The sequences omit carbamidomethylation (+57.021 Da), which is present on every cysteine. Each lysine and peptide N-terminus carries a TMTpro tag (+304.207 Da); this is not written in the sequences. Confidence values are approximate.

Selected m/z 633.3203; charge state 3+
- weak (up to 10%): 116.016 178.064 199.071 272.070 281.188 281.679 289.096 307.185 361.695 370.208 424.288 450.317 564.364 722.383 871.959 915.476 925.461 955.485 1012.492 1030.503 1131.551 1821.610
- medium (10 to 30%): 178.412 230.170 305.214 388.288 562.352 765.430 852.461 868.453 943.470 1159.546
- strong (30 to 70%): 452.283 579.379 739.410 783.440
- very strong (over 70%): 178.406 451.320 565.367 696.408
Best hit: FLMSCSECQK (0.99)
Precursor error: -0.1 ppm | Matched intensity: 75% | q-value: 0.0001 | Source protein: Nucleolar protein 4 (NOL4, O94818) | Organism: Homo sapiens | Precursor neutral mass: 1896.939 Da
Explained peaks: 281.679 (y2-NH3++) | 289.096 (CQ internal) | 305.214 (tag ion) | 361.695 (y3-NH3++) | 370.208 (y3++) | 424.288 (a1) | 451.320 (y1) | 452.283 (b1) | 562.352 (y2-NH3) | 565.367 (b2) | 579.379 (y2) | 696.408 (b3) | 722.383 (y3-NH3) | 739.410 (y3) | 765.430 (b4-H2O) | 783.440 (b4) | 868.453 (y4) | 915.476 (a5) | 925.461 (b5-H2O) | 943.470 (b5) | 955.485 (y5) | 1012.492 (b6-H2O) | 1030.503 (b6) | 1131.551 (a7) | 1159.546 (b7)

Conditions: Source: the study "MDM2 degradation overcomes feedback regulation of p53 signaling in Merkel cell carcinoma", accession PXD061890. Taxon: Homo sapiens. The digestion used trypsin. The instrument was Orbitrap Fusion Lumos, and the fragmentation method was HCD.